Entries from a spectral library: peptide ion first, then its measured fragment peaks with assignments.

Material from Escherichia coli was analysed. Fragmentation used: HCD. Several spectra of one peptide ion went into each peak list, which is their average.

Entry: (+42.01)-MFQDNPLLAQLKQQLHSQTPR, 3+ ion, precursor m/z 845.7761
929.537  100% "y16^2+"
276.134  65% "int. FQ"
1044.074  59% "y18^2+"
767.927  41% "y13^2+"
391.161  40% "int. FQD"
725.369  37% "y6"
799.468  37%
588.310  34% "y5"
1084.619  33%
986.561  33% "y17^2+"
1094.574  33% "y9"
824.469  30% "y14^2+"
1099.591  24% "y19-NH3^2+"
890.993  22%
1222.667  22% "y10"
966.514  21% "y8"
321.127  21% "b2"
838.454  19% "y7"
826.520  19%
1108.102  19% "y19^2+"
272.172  18% "y2"
244.093  17% "int. QD"
214.155  16% "int. QL-CO"
1534.847  16% "y13"
175.119  15% "y1"
505.203  14% "int. FQDN"
1335.749  13% "y11"
261.124  13%
183.149  13% "int. PL-CO"
733.402  12%
881.012  12% "y15^2+"
197.129  12%
1181.638  12% "y20^2+"
211.145  12% "int. PL"
1036.063  12%
732.410  11% "y12^2+"
1463.808  11% "y12"
921.023  11% "y16-NH3^2+"
374.134  11%
373.220  11% "y3"
927.566  11%
947.536  11%
201.123  10%
723.898  10% "y12-NH3^2+"
1011.203  10%
358.136  10% "int. QDN"
668.380  10% "y11^2+"
611.837  10% "y10^2+"
974.516  10% "b16^2+"
782.422  9%
226.119  9%
488.175  9%
804.461  9%
1010.536  9%
620.028  9%
978.044  9% "y17-NH3^2+"
875.442  9%
338.153  9%
174.059  8% "b1"
460.182  8%
254.150  8%
501.279  8% "y4"
678.251  8% "b5"
233.128  8%
1113.584  8%
1098.056  8%
788.094  8% "y20^3+"
259.108  7%
776.748  7%
1077.557  7%
440.212  7% "int. DNPL"
325.188  7% "int. NPL"
324.228  7% "int. PLL"
658.374  7%
759.416  7% "y13-NH3^2+"
313.187  7% "int. LAQ"
1091.580  7%
523.326  6% "int. PLLAQ"
242.150  6% "int. QL"
920.531  6% "y16-H2O^2+"
723.404  6% "y12-H2O^2+"
185.165  6%
215.139  6%
1160.606  6%
242.186  5% "int. LK"
1090.579  5%
229.119  5%
199.181  4%
Reliability: very high, 99%

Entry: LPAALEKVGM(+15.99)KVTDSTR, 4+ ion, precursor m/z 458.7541
178.054  100%
210.026  81%
303.439  44%
129.102  40%
579.271  40% "y5"
430.482  33% "y16^4+"
573.643  31% "y16^3+"
169.098  28%
141.103  28%
430.733  26% "y16^4+ isotope"
775.915  26% "y14^2+"
240.135  24% "int. PAA"
120.081  22%
363.199  20% "y3"
175.120  17% "y1"
811.427  17% "y15^2+"
552.309  17%
678.344  16% "y6"
619.334  13% "y11^2+"
136.076  13%
505.752  12% "y9^2+"
541.963  12%
541.281  12% "y15^3+"
478.226  12% "y4"
517.614  11% "y14^3+"
197.129  11%
144.102  10%
740.392  10% "y13^2+"
183.149  10% "a2"
683.845  10% "y12^2+"
444.257  10%
744.432  10%
716.431  10%
743.917  10% "y14-CH4SO^2+"
673.411  9%
130.087  9%
818.459  9%
591.326  9%
659.378  9%
414.735  9%
493.935  8% "y13^3+"
414.492  8%
215.140  8%
629.395  8%
514.289  7%
804.404  7%
147.113  7%
185.130  7%
519.959  7%
802.433  7% "y15-H2O^2+"
806.438  7% "y7"
708.399  7% "y13-CH4SO^2+"
183.112  6%
280.732  6%
298.063  6%
493.268  6%
471.306  6%
731.420  6%
371.560  6%
414.989  6%
211.146  6% "b2"
157.133  5%
1138.391  5%
Reliability: very high, 99%

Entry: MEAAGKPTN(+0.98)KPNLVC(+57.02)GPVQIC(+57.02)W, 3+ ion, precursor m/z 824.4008
365.128  100% "y2"
188.071  45%
997.496  40% "b19^2+"
835.405  27% "b16^2+"
205.097  24% "y1"
933.466  24% "b18^2+"
347.117  23% "y2-H2O"
274.122  21% "int. IC(+57.02)"
332.127  17% "b3"
588.279  16% "b6"
1054.039  15% "b20^2+"
261.090  15% "b2"
508.003  14%
428.038  13%
403.164  11% "b4"
348.099  11%
1452.751  10% "b14"
961.523  10%
257.093  9%
901.407  8% "b9"
941.979  8%
478.212  8% "y3"
960.516  7%
233.096  7% "a2"
919.470  7%
542.239  7%
613.315  6%
460.186  6% "b5"
319.122  6%
169.133  6% "int. PV-CO"
1519.795  6%
1407.716  6%
386.188  5%
186.124  5% "int. GK"
1140.524  5%
983.495  5%
988.990  5% "b19-NH3^2+"
1029.508  5% "b10"
557.272  4%
1278.660  4%
1353.694  4% "b13"
867.457  4%
257.160  4% "int. AGK"
806.897  4% "b15^2+"
865.479  4%
330.059  4%
382.208  4% "int. GPVQ"
1134.053  4% "b21^2+"
1070.582  4%
606.271  4% "y4"
214.155  4% "int. QI-CO"
1040.045  4%
402.180  4% "int. QIC(+57.02)"
410.027  4%
1045.531  4% "b20-NH3^2+"
385.153  4% "b4-H2O"
328.198  4% "int. AAGK"
246.127  3% "int. IC(+57.02)-CO"
242.150  3% "int. QI"
978.967  3%
197.128  3% "int. PV"
726.879  3% "b14^2+"
318.148  3%
1612.790  3% "b15"
367.126  3%
846.479  3%
786.379  3% "b8"
260.197  3%
173.129  3%
1074.612  3%
535.796  3%
883.934  3% "b17^2+"
1238.669  3%
988.489  3% "b19-H2O^2+"
703.361  3%
229.155  3%
1073.608  3%
766.410  3%
1032.035  3%
1025.514  2%
570.273  2% "b6-H2O"
924.488  2%
1089.045  2%
424.257  2% "int. PNLV"
201.123  2%
572.927  2%
690.287  2%
375.169  2% "a4"
312.049  2%
699.297  2%
638.299  2%
Reliability: very high, 98%